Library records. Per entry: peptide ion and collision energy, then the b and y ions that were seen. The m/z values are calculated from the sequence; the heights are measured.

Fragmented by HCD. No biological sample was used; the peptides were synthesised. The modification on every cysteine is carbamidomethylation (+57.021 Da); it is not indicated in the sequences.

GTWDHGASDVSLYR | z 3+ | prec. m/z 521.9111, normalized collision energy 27
<peaks>
159.076 | 0.13 "b2"
175.119 | 0.06 "y1"
226.137 | 0.02 "y3++"
269.653 | 0.07 "y4++"
319.187 | 0.03 "y5++"
338.182 | 0.19 "y2"
451.266 | 0.24 "y3"
464.183 | 0.11 "b9++"
513.717 | 0.02 "b10++"
538.298 | 1.00 "y4"
552.775 | 0.14 "y10++"
557.233 | 0.02 "b11++"
597.242 | 0.03 "b5"
610.289 | 0.08 "y11++"
637.367 | 0.15 "y5"
654.263 | 0.02 "b6"
695.307 | 0.03 "b13++"
703.328 | 0.44 "y12++"
725.300 | 0.06 "b7"
752.394 | 0.05 "y6"
812.332 | 0.05 "b8"
839.426 | 0.06 "y7"
927.359 | 0.42 "b9"
967.484 | 0.05 "y9"
1026.427 | 0.06 "b10"
1113.460 | 0.02 "b11"
</peaks>

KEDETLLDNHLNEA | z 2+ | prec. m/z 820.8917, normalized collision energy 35
<peaks>
219.098 | 0.08 "y2"
258.145 | 0.48 "b2"
333.140 | 0.28 "y3"
373.172 | 0.72 "b3"
446.225 | 0.08 "y4"
502.214 | 0.28 "b4"
583.283 | 0.56 "y5"
598.283 | 1.00 "b10++"
603.262 | 0.28 "b5"
654.825 | 0.28 "b11++"
697.326 | 0.36 "y6"
711.847 | 0.56 "b12++"
716.346 | 0.52 "b6"
776.368 | 0.32 "b13++"
812.353 | 0.56 "y7"
829.430 | 0.40 "b7"
925.437 | 0.24 "y8"
944.457 | 0.60 "b8"
1038.521 | 0.12 "y9"
1058.500 | 0.76 "b9"
1139.569 | 0.12 "y10"
1195.559 | 0.24 "b10"
1308.643 | 0.16 "b11"
1383.639 | 0.12 "y12"
</peaks>

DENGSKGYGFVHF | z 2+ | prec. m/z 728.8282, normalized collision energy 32
<peaks>
166.086 | 0.08 "y1"
245.077 | 0.16 "b2"
303.145 | 1.00 "y2"
359.120 | 0.03 "b3"
402.214 | 0.10 "y3"
416.141 | 0.07 "b4"
503.173 | 0.04 "b5"
549.772 | 0.07 "y10++"
606.303 | 0.10 "y5"
606.793 | 0.10 "y11++"
646.289 | 0.07 "b12++"
671.315 | 0.03 "y12++"
688.290 | 0.05 "b7"
769.367 | 0.06 "y6"
826.388 | 0.22 "y7"
908.374 | 0.06 "b9"
954.483 | 0.08 "y8"
1041.515 | 0.07 "y9"
1055.443 | 0.10 "b10"
1098.537 | 0.09 "y10"
1154.511 | 0.21 "b11"
1212.580 | 0.04 "y11"
</peaks>